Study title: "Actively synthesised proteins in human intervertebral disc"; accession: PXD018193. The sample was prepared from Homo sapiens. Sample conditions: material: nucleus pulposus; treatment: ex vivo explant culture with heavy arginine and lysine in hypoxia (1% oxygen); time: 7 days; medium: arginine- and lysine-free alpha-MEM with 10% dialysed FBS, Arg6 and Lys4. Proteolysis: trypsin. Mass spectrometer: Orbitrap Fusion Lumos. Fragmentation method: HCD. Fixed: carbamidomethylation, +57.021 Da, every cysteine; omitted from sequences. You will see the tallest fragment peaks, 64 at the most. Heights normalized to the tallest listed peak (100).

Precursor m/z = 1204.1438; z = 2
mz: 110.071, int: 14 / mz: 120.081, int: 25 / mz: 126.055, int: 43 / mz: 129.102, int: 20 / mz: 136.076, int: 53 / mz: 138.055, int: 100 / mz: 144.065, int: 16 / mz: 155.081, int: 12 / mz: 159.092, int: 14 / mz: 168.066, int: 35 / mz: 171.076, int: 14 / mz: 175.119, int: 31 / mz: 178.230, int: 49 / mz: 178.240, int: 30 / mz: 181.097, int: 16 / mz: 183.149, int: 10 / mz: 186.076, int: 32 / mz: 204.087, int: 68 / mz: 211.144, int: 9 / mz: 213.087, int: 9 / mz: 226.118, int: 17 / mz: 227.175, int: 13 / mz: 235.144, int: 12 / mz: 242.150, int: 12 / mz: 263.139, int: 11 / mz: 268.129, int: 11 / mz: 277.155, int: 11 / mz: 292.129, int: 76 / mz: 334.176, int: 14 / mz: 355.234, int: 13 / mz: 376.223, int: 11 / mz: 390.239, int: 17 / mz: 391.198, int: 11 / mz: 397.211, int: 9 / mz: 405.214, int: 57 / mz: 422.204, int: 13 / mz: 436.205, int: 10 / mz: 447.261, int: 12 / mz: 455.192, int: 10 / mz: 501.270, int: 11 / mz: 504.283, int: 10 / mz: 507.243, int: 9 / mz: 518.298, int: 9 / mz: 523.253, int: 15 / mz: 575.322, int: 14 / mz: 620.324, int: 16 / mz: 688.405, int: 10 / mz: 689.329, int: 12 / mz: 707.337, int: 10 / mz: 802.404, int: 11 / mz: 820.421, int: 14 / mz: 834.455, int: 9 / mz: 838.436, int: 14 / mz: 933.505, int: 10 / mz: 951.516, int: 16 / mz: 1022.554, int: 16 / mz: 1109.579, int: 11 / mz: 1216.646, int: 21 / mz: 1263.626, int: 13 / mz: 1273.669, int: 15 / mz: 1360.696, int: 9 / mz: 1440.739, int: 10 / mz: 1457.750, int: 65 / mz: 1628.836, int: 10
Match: YQLLYVAVPSGPPSTTILASSN(deam)K
Posterior probability: 95%
Close rivals: nothing close
PTMs: deamidation on N22; Molecular formula: C110H175N25O35; Calculated mass: 2406.2682 Da; Precursor error: +2.0 ppm; Explained intensity: 37%; Bond coverage: 11 of 22; From protein: Platelet-derived growth factor receptor-like protein (PDGFRL, Q15198); Location: 260-282; Species: Homo sapiens; Measured neutral mass: 2406.273 Da; Residues the ladder does not order: Y1-Q2, Y5-V8, P12-T15, T16-I17, S20-K23
Annotated peaks: [(129.102, "y1-H2O"), (136.076, "imm(Y)"), (292.129, "b2"), (334.176, "internal-YVA"), (355.234, "internal-QLL"), (376.223, "internal-LYV"), (390.239, "internal-LLY"), (405.214, "b3"), (436.205, "y4"), (447.261, "internal-LYVA"), (501.270, "b4-NH3"), (507.243, "y5"), (518.298, "b4"), (523.253, "internal-PSGPPS"), (620.324, "y6"), (834.455, "y8"), (933.505, "b8-NH3"), (1216.646, "y12"), (1273.669, "y13"), (1360.696, "y14"), (1440.739, "y15-NH3"), (1457.750, "y15")]